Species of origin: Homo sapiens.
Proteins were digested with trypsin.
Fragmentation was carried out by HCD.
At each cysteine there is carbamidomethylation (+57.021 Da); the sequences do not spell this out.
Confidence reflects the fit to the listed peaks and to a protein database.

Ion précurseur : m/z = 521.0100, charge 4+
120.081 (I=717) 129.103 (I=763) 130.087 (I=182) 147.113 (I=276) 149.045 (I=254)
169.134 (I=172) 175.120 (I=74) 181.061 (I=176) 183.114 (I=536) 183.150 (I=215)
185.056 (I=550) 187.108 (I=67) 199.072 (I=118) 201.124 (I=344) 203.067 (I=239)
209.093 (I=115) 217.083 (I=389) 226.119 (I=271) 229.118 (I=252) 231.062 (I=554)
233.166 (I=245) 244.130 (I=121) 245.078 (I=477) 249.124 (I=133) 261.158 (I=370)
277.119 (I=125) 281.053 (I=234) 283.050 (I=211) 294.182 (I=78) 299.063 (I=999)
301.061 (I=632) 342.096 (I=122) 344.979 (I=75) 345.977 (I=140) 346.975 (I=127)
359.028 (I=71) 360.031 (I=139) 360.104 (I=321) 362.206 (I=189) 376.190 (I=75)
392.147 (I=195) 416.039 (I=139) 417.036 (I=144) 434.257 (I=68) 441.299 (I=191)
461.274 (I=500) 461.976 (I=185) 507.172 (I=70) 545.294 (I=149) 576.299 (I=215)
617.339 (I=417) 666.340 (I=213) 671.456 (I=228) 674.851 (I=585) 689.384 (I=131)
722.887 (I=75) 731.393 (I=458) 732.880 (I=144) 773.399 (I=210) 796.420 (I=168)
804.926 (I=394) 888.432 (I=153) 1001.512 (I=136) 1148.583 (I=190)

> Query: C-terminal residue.
K, lysine.

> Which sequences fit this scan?
LDDEFLDMERKIDVTNK (probable)

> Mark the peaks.
immonium F at 120.081; y1-H2O+ at 129.103; y1-NH3+ at 130.087; y1+ at 147.113; a2+ at 201.124; b2+ at 229.118; y2-NH3+ at 244.130; y2+ at 261.158; internal-DDE-H2O at 342.096; internal-DDE at 360.104; y3+ at 362.206; internal-FLD at 376.190; internal-DEF at 392.147; y4+ at 461.274; internal-DDEF at 507.172; y5+ at 576.299; y10++ at 617.339; y11-NH3++ at 666.340; y11++ at 674.851; y6+ at 689.384; y12-NH3++ at 722.887; y12++ at 731.393; y13-NH3++ at 796.420; y13++ at 804.926

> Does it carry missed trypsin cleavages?
The enzyme failed to cut after R10 and K11, giving a count of 2.

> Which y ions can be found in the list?
y1, y2, y3, y4, y5, y6, y10, y11, y12 and y13.